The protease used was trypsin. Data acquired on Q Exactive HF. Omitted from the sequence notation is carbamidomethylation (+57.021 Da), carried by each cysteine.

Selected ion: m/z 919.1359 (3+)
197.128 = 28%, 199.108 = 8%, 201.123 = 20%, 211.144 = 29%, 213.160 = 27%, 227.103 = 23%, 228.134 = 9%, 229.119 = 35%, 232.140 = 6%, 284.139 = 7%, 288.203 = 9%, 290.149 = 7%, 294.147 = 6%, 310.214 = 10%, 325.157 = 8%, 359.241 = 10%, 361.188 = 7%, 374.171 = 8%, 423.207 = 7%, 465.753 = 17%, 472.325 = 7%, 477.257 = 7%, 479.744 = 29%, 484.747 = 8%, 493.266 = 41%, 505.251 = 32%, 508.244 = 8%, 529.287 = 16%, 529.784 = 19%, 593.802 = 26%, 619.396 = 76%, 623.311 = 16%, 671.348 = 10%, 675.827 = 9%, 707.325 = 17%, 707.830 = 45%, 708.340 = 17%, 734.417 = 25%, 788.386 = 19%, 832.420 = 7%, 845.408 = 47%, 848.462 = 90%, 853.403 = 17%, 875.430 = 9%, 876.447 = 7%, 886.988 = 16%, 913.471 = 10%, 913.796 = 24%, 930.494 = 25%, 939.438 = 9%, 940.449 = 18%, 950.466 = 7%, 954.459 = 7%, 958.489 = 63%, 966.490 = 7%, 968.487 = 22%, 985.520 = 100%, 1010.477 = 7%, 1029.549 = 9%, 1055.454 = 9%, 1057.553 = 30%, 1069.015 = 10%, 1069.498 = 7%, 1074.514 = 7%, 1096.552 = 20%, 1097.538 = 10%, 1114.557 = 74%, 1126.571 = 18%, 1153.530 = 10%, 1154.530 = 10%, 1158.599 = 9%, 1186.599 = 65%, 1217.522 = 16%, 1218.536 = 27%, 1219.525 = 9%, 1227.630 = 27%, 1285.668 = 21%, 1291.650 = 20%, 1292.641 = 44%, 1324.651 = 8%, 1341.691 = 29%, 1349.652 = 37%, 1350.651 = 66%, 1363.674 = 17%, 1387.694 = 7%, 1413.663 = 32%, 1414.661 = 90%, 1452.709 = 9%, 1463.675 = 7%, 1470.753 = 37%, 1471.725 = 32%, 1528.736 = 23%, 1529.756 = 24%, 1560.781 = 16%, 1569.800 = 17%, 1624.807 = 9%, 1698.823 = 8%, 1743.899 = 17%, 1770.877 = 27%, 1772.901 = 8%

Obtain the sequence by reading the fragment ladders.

The neutral mass of the precursor (m/z 919.1359, 3+) is 2754.386 Da.

y ladder, read from the C-terminal end, beginning with water plus a proton (19.018):
y2 288.203: +269.185 = a gap (could be L/I + R, in either order)
y3 359.241: +71.038 = A
y4 472.325: +113.084 = L/I
y5 619.396: +147.071 = F
y6 734.417: +115.021 = D
y7 848.462: +114.045 = N
y8 985.520: +137.058 = H
y9 1114.557: +129.037 = E
y10 1227.630: +113.073 = L/I
y11 1341.691: +114.061 = N
y12 1470.753: +129.062 = E
Delta (MH+ - last y): 1284.64 = residues not identified by this step

Series: b; read from: N-terminus; start: a proton (1.007):
b? 505.251: +504.244 = residues not identified by this step
b? 788.386: +283.135 = a gap (could be P + W, in either order)
b? 845.408: +57.022 = G
b? 958.489: +113.081 = L/I
b? 1057.553: +99.064 = V
b? 1186.599: +129.046 = E
b? 1285.668: +99.069 = V
b? 1528.736: +243.068 = a gap (could be D + Q, or E + N, in either order)
b? 1770.877: +242.141 = a gap (could be E + L/I, or K + N, in either order)

So far the sequence reads [504.244][283.135]GLVEVENLEHNDFLA[269.185], with masses in place of the unread parts. L is written for L/I.

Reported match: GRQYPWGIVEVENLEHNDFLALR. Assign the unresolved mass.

504.244 Da is GRQY, whose residues add up to 504.244.
283.135 Da is PW, whose residues add up to 283.132.
269.185 Da is LR, whose residues add up to 269.185.
Peptide mass: 2754.388 Da (calculated).

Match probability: 99%
Explained peaks: {"y2": 288.203, "y3": 359.241, "y4": 472.325, "y5": 619.396, "y6": 734.417, "y7": 848.462, "y8": 985.520, "y8^2+": 493.266, "y9": 1114.557, "y10": 1227.630, "y11": 1341.691, "y11^2+": 671.348, "y12": 1470.753, "y13": 1569.800, "y14": 1698.823, "b4": 505.251, "b6": 788.386, "b7": 845.408, "b7^2+": 423.207, "b8": 958.489, "b8^2+": 479.744, "b9": 1057.553, "b9^2+": 529.287, "b10": 1186.599, "b10^2+": 593.802, "b11": 1285.668, "b13": 1528.736, "b15": 1770.877, "b16^2+": 954.459, "b18^2+": 1069.015, "y8-17": 968.487, "y8-17^2+": 484.747, "y9-18": 1096.552, "y9-17": 1097.538, "y11-17": 1324.651, "y12-18": 1452.709, "b3-17": 325.157, "b14-17": 1624.807, "a4": 477.257, "a8": 930.494, "a10": 1158.599, "precursor-17^3+": 913.471, "int. VE-28": 201.123, "int. IV": 213.160, "int. NL": 228.134, "int. VE": 229.119, "int. PW": 284.139, "b9^2+ isotope": 529.784}